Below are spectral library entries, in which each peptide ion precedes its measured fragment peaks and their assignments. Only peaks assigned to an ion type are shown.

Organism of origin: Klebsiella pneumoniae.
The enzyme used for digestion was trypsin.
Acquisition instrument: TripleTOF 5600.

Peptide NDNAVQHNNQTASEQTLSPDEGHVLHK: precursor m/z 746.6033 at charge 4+
213.050,6 "b2-NH3"
230.078,47 "b2"
266.161,7 "y2-H2O"
284.172,14 "y2"
327.093,11 "b3-NH3"
344.120,34 "b3"
345.140,10 "int. SEQ"
366.154,7 "int. HNN"
397.257,22 "y3"
415.158,38 "b4"
494.211,7 "int. QHNN"
496.326,10 "y4"
516.265,38 "y9++"
559.783,12 "y10++"
635.279,30 "int. PDEGHV"
690.402,10 "y6"
819.442,25 "y7"
934.478,21 "y8"
1031.529,100 "y9"
1118.564,81 "y10"
1231.636,12 "y11"
1276.603,24 "y23-NH3++"
1332.694,12 "y12"
Conf.: 99%

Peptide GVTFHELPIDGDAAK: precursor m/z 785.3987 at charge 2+
110.072,100 "imm(H)"
129.103,81 "a2"
130.087,78 "y1-NH3"
147.113,74 "y1"
157.097,15 "b2"
218.151,29 "y2"
240.135,21 "b3-H2O"
289.188,31 "y3"
461.238,70 "y5"
498.218,37 "int. PIDGD"
576.263,33 "y6"
671.321,40 "b6"
899.492,71 "y9"
1028.521,41 "y10"
Conf.: 99%

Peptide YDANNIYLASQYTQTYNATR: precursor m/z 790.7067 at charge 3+
175.119,40 "y1"
185.128,8 "int. LA"
186.087,11 "int. AN"
187.071,7 "int. DA"
200.139,5 "int. NI-CO"
216.097,26 "int. SQ"
228.134,10 "int. NI"
229.093,8 "int. NN"
230.113,9 "int. TQ"
249.160,24 "int. IY-CO"
251.102,12 "a2"
269.124,12 "int. ASQ-H2O"
276.166,8 "y2"
277.154,25 "int. IY"
279.097,30 "b2"
287.133,6 "int. ASQ"
300.128,11 "int. ANN"
342.178,9 "int. NNI"
347.200,13 "y3"
350.135,9 "b3"
461.246,38 "y4"
561.195,8 "b5-NH3"
578.220,11 "b5"
624.308,65 "y5"
663.313,8 "a6"
674.279,24 "b6-NH3"
691.299,26 "b6"
725.357,100 "y6"
836.390,27 "y7-NH3"
853.417,63 "y7"
937.435,9 "y8-NH3"
954.465,87 "y8"
1099.516,13 "y9-H2O"
1117.527,62 "y9"
1332.617,22 "y11"
Conf.: 99%